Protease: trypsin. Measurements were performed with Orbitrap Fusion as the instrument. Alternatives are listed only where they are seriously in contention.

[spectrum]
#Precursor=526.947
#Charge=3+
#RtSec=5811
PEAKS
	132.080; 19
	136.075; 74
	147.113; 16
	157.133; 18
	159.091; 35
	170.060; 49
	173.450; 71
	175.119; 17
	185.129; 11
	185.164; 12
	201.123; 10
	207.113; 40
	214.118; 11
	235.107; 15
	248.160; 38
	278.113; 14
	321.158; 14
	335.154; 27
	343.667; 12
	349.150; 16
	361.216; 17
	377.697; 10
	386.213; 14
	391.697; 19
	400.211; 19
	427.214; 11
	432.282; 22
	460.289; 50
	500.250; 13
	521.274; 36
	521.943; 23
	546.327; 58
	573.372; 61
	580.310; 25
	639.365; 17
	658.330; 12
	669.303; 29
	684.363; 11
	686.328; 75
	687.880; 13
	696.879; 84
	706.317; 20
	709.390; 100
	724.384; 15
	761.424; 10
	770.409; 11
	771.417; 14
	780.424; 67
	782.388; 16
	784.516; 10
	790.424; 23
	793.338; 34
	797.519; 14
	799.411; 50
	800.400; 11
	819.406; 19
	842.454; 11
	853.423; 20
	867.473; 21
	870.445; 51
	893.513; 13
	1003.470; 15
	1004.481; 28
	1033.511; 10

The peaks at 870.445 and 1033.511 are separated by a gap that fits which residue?
The observed gap, 163.066, agrees with the residue mass of tyrosine (Y), 163.063.

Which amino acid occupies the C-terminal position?
Lysine (K)

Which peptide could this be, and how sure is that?
1. WDRVELAYNALTK (secure)

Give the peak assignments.
147.113: y1 | 248.160: y2 | 432.282: y4 | 546.327: y5 | 709.390: y6 | 780.424: y7 | 893.513: y8 | 639.365: y11²⁺ | 696.879: y12²⁺ | 686.328: b5 | 343.667: b5²⁺ | 799.411: b6 | 400.211: b6²⁺ | 870.445: b7 | 1033.511: b8 | 687.880: y12-H2O²⁺ | 669.303: b5-NH3 | 335.154: b5-NH3²⁺ | 782.388: b6-NH3 | 391.697: b6-NH3²⁺ | 853.423: b7-NH3 | 427.214: b7-NH3²⁺ | 658.330: a5 | 771.417: a6 | 842.454: a7 | 521.274: parent-NH3³⁺ | 157.133: int. LA-CO | 185.129: int. LA | 207.113: int. AY-CO | 235.107: int. AY | 278.113: int. YN | 349.150: int. AYN | 500.250: int. DRVE | 136.075: imm. Y | 159.091: imm. W

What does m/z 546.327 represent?
For m/z 546.327, the assignment is y5: the last 5 residues (NALTK), charge 1+.

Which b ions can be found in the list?
b5, b6, b7 and b8.

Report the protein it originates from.
2,3-bisphosphoglycerate-independent phosphoglycerate mutase (gpmI, A0A3E2VEK9, Enterocloster citroniae), residues 195 to 207; number of other genes with the same peptide: 1.

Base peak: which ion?
The ion observed at m/z 709.390 is y6. It represents the last 6 residues (YNALTK), charge 1+.